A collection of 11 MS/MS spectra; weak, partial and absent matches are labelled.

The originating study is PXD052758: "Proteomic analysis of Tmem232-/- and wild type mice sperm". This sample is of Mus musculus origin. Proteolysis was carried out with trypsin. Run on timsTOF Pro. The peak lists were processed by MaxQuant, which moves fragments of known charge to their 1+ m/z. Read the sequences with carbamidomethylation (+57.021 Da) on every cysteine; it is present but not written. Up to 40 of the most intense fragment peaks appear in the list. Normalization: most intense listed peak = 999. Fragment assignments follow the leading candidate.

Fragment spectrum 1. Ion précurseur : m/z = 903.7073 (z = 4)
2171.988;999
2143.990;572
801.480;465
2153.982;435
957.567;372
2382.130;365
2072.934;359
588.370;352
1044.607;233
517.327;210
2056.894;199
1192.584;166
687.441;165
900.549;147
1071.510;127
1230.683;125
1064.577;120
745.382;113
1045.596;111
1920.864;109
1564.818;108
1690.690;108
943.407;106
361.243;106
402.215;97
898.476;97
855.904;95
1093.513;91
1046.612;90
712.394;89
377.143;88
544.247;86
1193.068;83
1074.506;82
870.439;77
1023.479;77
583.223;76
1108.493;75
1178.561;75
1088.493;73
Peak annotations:
361.243 y(3)
517.327 y(5)
588.370 y(6)
687.441 y(7)
801.480 y(8)
900.549 y(9)
957.567 y(10)
1044.607 y(11)
1230.683 y(12)
1023.479 b(10)
2072.934 b(20)
2171.988 b(21)
2382.130 b(23)
712.394 y(14)-NH3++
2153.982 b(21)-H2O
2143.990 a(21)
Assignment: LGVNPTSCHGWVLGE(-h2o)HGDSSVPIWSGVNVAGVTLK
Assignment confidence: 10%
Other candidates: LGVNPTSCHGWVLGEHGD(-h2o)SSVPIWSGVNVAGVTLK (prob. 10%); LGVNPTSCHGWVLGEHGDS(-h2o)SVPIWSGVNVAGVTLK (prob. 5%); LGVNPTSCHGWVLGEHGDSS(-h2o)VPIWSGVNVAGVTLK (prob. 5%)
These differ only in where the modification sits.

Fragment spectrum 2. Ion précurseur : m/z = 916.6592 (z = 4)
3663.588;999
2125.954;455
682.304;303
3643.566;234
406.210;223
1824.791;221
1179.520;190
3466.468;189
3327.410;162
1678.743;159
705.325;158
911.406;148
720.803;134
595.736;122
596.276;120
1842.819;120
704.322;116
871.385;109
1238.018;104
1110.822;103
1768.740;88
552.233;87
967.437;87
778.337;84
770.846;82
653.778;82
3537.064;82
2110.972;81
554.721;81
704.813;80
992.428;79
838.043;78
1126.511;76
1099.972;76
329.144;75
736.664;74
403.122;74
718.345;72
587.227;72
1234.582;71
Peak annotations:
406.210 y(3)
778.337 y(6)
1842.819 y(16)
2125.954 y(19)
1179.520 y(21)++
3327.410 y(29)
596.276 b(10)++
704.322 b(12)++
911.406 b(16)++
1824.791 y(16)-H2O
3663.588 parent
Assignment: KAHCLSEVEHDTMPADLPAIAADFVEDQEVCK plus a calcium ion in place of two protons (+37.947 Da), site not determined
Assignment confidence: 40%

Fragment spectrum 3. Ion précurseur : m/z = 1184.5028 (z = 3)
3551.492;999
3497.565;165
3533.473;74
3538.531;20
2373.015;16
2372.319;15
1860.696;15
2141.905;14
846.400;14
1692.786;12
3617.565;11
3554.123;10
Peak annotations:
846.400 y(15)++
1860.696 b(16)
2141.905 b(19)
3551.492 parent
Assignment: AHCLSEVEHDTM(ox)PADLPAIAADFVEDQEVCK, carrying a calcium ion in place of two protons (+37.947 Da) at an undetermined site
Assignment confidence: 30%
Other candidates: AHCLSEVEHDTMP(ox)ADLPAIAADFVEDQEVCK with a calcium ion in place of two protons (+37.947 Da) (unlocalised) (prob. 10%)
These differ only in where the modification sits.

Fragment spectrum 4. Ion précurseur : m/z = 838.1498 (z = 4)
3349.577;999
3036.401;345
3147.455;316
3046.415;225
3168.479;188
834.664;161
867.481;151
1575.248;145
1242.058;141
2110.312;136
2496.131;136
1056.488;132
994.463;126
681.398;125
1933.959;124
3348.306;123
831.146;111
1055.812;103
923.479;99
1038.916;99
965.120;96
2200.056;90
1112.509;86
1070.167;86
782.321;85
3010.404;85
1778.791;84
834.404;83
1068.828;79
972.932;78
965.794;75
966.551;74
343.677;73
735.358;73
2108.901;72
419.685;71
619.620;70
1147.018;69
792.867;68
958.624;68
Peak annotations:
681.398 y(6)
867.481 y(7)
966.551 y(8)
1933.959 y(16)
1055.812 y(27)+++
1112.509 b(20)++
1242.058 b(22)++
3147.455 y(27)-H2O
3349.577 parent
Assignment: ALEGSFSSPNYPKPHPELAYCVWHIQVGK with a calcium ion in place of two protons (+37.947 Da) (unlocalised)
Assignment confidence: 40%

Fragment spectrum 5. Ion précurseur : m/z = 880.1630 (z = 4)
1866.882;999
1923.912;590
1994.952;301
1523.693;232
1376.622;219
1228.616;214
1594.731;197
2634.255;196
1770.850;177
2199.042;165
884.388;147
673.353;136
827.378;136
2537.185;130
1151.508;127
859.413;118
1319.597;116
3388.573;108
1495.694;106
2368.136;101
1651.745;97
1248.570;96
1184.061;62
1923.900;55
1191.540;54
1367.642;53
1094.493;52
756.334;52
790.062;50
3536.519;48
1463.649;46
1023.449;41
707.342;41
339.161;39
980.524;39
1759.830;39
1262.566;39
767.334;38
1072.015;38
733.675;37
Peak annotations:
673.353 y(7)
859.413 y(9)
1228.616 y(13)
707.342 y(15)++
1866.882 y(20)
1923.900 y(21)
1994.952 y(22)
2199.042 y(24)
733.675 y(24)+++
1184.061 y(26)++
2537.185 y(28)
2634.255 y(29)
756.334 b(8)
827.378 b(9)
884.388 b(10)
1094.493 b(12)
1151.508 b(13)
1248.570 b(14)
1319.597 b(15)
1376.622 b(16)
1523.693 b(17)
1594.731 b(18)
1651.745 b(19)
1495.694 a(17)
Assignment: GAP(ox)GDRGEAGPP(ox)GPAGFAGPP(ox)GADGQP(ox)GAKGEPGDTGVK
Assignment confidence: 35%

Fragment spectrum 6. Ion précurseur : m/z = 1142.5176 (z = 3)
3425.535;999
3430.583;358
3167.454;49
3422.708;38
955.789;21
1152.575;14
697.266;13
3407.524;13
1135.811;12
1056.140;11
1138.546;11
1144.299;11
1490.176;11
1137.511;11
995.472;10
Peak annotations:
1490.176 y(25)++
3425.535 parent
Assignment: MEWN(deam)YDAQVNAQQWADKCTFSHSPIELR
Assignment confidence: 15%
Other candidates: MEWNYDAQVN(deam)AQQWADKCTFSHSPIELR (prob. 15%); MEWNYDAQVNAQ(deam)QWADKCTFSHSPIELR (prob. 5%); MEWNYDAQ(deam)VNAQQWADKCTFSHSPIELR (prob. 5%)
These differ only in where the modification sits.

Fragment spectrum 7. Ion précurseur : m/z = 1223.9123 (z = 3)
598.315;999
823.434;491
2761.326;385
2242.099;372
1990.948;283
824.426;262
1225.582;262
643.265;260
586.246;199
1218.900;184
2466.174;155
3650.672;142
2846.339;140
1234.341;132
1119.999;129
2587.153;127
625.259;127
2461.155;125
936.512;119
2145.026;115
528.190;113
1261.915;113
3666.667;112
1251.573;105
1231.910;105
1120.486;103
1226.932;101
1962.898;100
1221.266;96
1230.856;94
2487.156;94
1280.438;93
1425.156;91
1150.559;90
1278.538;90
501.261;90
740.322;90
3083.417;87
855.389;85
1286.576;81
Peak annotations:
501.261 y(4)
598.315 y(5)
823.434 y(7)
936.512 y(8)
1990.948 y(18)
2145.026 y(20)
2242.099 y(21)
586.246 b(7)
643.265 b(8)
740.322 b(9)
1120.486 b(13)
2587.153 b(29)
625.259 b(8)-H2O
Assignment: TGDSGPAGPP(ox)GPP(ox)GPPGPPGPPSGGYDFSFLPQPPQEK
Assignment confidence: 20%
Other candidates: TGDSGPAGPP(ox)GPPGPP(ox)GPPGPPSGGYDFSFLPQPPQEK (prob. 5%); TGDSGPAGPPGPP(ox)GPP(ox)GPPGPPSGGYDFSFLPQPPQEK (prob. 5%)
These differ only in where the modification sits.

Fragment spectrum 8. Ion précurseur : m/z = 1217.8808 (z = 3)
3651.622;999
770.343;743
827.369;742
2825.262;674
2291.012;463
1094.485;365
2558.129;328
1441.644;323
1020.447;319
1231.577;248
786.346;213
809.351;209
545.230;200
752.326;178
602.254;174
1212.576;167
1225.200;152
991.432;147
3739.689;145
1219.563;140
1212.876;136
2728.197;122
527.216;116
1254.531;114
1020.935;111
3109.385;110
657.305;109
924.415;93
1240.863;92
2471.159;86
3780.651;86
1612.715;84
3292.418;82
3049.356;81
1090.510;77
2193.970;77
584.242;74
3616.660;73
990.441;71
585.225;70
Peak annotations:
657.305 y(5)
786.346 y(6)
990.441 y(8)
1020.447 y(19)++
2193.970 y(21)
2291.012 y(22)
2558.129 y(25)
2728.197 y(27)
2825.262 y(28)
1441.644 y(29)++
545.230 b(6)
602.254 b(7)
770.343 b(9)
827.369 b(10)
924.415 b(11)
1094.485 b(13)
1612.715 b(19)
527.216 b(6)-H2O
584.242 b(7)-H2O
585.225 b(7)-NH3
752.326 b(9)-H2O
809.351 b(10)-H2O
3651.622 parent
Assignment: GSQGSQGPAGPP(ox)GPP(ox)GPPGPP(ox)GVSGGGYDFGFEGDFYR
Assignment confidence: 30%

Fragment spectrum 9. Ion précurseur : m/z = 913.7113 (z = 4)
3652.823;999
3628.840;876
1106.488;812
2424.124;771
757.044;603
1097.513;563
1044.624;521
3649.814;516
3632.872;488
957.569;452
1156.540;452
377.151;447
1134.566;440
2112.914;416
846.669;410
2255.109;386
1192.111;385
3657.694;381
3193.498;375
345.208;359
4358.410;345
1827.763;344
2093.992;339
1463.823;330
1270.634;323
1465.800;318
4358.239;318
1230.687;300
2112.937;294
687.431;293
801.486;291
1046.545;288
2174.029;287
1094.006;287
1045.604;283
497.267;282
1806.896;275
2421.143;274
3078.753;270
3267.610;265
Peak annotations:
687.431 y(7)
801.486 y(8)
957.569 y(10)
1044.624 y(11)
1230.687 y(12)
2112.914 b(20)
1106.488 b(21)++
Assignment: LGVNPTSCHGWVLGEHGDSSVPIWSGVNVAGVTLK with a sodium ion in place of a proton (+21.982 Da); the site is not settled
Assignment confidence: 40%

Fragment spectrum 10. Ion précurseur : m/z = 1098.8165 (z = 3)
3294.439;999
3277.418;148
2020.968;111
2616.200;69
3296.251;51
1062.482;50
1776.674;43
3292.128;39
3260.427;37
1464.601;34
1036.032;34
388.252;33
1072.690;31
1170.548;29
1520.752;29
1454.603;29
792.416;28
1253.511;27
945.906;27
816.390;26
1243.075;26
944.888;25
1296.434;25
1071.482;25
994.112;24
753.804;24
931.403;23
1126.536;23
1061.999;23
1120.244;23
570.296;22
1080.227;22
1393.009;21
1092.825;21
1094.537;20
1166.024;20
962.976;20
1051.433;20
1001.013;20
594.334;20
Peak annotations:
388.252 y(3)
2020.968 y(18)
1062.482 y(9)-NH3
1092.825 parent-H2O+++
3294.439 parent
Assignment: DAMM(ox)SQNYSETPGPEVIVNNQCSTTNLQK plus a sodium ion in place of a proton (+21.982 Da), site not determined
Assignment confidence: 15%
Other candidates: DAM(ox)MSQNYSETPGPEVIVNNQCSTTNLQK plus a sodium ion in place of a proton (+21.982 Da), site not determined (prob. 15%); DAMMSQNYSETP(ox)GPEVIVNNQCSTTNLQK plus a sodium ion in place of a proton (+21.982 Da), site not determined (prob. 10%)
These differ only in where the modification sits.

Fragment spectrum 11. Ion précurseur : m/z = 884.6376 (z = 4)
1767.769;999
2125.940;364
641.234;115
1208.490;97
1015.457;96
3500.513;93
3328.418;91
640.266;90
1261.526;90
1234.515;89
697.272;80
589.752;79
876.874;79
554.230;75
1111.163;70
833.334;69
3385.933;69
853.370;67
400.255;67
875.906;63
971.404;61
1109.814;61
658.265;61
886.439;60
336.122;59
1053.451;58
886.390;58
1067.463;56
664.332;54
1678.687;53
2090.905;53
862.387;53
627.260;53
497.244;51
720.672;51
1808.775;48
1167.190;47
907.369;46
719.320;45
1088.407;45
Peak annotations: -
Assignment: no confident match